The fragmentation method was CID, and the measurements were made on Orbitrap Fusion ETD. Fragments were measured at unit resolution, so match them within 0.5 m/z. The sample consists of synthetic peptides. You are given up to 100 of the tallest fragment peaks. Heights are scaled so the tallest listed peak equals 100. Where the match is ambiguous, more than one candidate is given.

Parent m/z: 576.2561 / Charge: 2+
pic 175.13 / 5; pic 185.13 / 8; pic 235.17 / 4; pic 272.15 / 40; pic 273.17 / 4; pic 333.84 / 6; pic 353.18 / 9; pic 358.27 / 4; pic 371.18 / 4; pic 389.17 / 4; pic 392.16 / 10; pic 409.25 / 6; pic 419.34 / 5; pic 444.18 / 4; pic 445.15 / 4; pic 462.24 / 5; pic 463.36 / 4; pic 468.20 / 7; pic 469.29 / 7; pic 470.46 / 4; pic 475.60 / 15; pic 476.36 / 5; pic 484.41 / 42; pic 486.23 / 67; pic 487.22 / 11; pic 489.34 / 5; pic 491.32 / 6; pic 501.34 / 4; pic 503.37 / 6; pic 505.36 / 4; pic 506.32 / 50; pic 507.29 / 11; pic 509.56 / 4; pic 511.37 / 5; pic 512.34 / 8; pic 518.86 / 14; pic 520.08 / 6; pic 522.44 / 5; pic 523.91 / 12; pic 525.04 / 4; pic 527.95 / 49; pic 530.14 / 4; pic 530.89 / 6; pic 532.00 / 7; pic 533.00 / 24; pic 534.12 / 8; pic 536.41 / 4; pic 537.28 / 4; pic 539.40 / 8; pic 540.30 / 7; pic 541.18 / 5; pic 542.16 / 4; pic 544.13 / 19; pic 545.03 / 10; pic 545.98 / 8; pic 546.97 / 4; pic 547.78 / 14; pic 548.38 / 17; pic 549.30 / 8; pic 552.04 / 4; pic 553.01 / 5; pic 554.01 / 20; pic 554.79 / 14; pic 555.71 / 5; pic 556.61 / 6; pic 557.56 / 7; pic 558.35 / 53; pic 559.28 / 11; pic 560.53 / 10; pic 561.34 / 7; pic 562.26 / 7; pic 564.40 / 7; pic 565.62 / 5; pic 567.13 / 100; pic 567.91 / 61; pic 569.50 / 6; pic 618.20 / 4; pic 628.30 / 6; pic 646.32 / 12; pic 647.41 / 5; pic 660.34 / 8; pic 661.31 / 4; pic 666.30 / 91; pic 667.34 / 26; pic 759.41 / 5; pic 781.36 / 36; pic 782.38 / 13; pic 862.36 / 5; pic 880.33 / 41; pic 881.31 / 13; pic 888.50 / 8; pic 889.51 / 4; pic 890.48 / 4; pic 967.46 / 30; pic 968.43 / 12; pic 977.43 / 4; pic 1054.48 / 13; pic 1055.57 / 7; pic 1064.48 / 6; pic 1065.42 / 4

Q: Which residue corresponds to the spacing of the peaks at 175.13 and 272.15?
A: They sit 97.02 apart, and that matches proline (P) (residue mass 97.05).

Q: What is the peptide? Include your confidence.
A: PSWDC(+57.02)PHPR
Probability correct: 0.99

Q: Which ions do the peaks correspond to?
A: y1+ at 175.13; b2+ at 185.13; y2+ at 272.15; b3-H2O+ at 353.18; b3+ at 371.18; y3-NH3+ at 392.16; y3+ at 409.25; b4-H2O+ at 468.20; y7++ at 484.41; b4+ at 486.23; b4+ M+1 at 487.22; y4+ at 506.32; y4+ M+1 at 507.29; y8-H2O++ at 518.86; y8++ at 527.95; p-H2O++ at 567.13; b5-H2O+ at 628.30; b5+ at 646.32; b5+ M+1 at 647.41; y5+ at 666.30; y5+ M+1 at 667.34; y6+ at 781.36; y6+ M+1 at 782.38; b7-H2O+ at 862.36; b7+ at 880.33; b7+ M+1 at 881.31; y7+ at 967.46; y7+ M+1 at 968.43; b8+ at 977.43; y8+ at 1054.48; y8+ M+1 at 1055.57

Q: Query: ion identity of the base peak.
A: The peak at m/z 567.13 is p-H2O++: the whole peptide after loss of water.

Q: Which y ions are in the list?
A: y1, y2, y3, y4, y5, y6, y7 and y8.

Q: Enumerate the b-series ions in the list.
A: b2, b3, b4, b5, b7 and b8.